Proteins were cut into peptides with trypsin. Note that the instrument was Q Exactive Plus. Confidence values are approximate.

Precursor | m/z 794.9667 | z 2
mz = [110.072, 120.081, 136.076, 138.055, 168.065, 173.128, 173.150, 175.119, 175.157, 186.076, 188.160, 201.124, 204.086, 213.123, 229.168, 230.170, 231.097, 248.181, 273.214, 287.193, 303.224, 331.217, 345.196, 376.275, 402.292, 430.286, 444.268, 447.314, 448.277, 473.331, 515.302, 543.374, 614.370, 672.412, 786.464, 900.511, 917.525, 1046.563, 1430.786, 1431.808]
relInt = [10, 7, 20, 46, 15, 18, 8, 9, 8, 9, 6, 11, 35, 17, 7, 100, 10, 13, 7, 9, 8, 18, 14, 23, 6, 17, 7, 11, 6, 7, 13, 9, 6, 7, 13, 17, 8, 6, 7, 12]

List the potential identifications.
[TMT6plex]-TVLEGGNLEAK[TMT6plex]
Probability correct: 99%
Close rivals: none

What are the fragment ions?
{"230.170": "tag ion", "303.224": "a1", "331.217": "b1", "376.275": "y1", "402.292": "a2", "430.286": "b2", "447.314": "y2", "543.374": "b3", "672.412": "b4", "786.464": "b6", "900.511": "b7", "917.525": "y7", "1046.563": "y8"}

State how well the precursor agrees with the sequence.
The theoretical value, m/z 794.9692, yields a relative error of -3.1 ppm.